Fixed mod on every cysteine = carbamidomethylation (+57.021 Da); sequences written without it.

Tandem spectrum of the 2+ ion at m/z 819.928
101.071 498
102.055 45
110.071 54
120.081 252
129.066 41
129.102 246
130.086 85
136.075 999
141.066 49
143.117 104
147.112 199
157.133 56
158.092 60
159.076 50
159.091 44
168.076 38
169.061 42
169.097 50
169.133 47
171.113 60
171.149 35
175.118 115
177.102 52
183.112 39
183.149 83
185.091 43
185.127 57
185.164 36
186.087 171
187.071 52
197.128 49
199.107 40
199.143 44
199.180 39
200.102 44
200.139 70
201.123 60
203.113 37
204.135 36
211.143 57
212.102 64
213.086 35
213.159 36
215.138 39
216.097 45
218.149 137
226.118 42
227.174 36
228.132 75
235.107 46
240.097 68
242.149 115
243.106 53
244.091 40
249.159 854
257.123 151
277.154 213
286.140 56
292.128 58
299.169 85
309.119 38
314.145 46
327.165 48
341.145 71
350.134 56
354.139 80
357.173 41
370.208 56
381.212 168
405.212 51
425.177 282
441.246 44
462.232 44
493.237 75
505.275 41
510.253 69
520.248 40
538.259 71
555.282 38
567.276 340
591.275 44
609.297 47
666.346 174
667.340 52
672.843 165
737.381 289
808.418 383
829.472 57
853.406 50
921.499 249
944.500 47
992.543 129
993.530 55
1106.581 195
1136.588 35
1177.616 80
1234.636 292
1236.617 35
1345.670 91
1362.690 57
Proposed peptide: YIQGANALAAVGEYAK, 0.99
Mods: none
Bond coverage: 14 of 15
Neutral mass: 1637.841 Da
Peak labels:
* 147.112 = y1
* 218.149 = y2
* 381.212 = y3
* 510.253 = y4
* 567.276 = y5
* 666.346 = y6
* 737.381 = y7
* 808.418 = y8
* 921.499 = y9
* 992.543 = y10
* 1106.581 = y11
* 1177.616 = y12
* 1234.636 = y13
* 1362.690 = y14
* 277.154 = b2
* 405.212 = b3
* 462.232 = b4
* 129.102 = y1-H2O
* 130.086 = y1-NH3
* 200.139 = y2-H2O
* 201.123 = y2-NH3
* 1345.670 = y14-NH3
* 672.843 = y14-H2O²⁺
* 249.159 = a2
* 129.066 = int. GA
* 143.117 = int. AV-CO
* 157.133 = int. AL-CO
* 158.092 = int. QG-CO
* 159.076 = int. GE-CO
* 169.061 = int. GE-H2O
* 171.113 = int. AV
* 185.127 = int. AL
* 186.087 = int. QG
* 187.071 = int. GE
* 228.132 = int. AVG
* 235.107 = int. YA
* 242.149 = int. IQ
* 243.106 = int. GAN
* 257.123 = int. QGA
* 286.140 = int. VGE
* 299.169 = int. IQG
* 314.145 = int. GANA
* 350.134 = int. GEY
* 357.173 = int. AVGE
* 370.208 = int. IQGA
* 101.071 = imm. Q
* 102.055 = imm. E
* 136.075 = imm. Y

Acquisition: Proteins were proteolysed with trypsin. Instrument and fragmentation method: Q Exactive HF, HCD.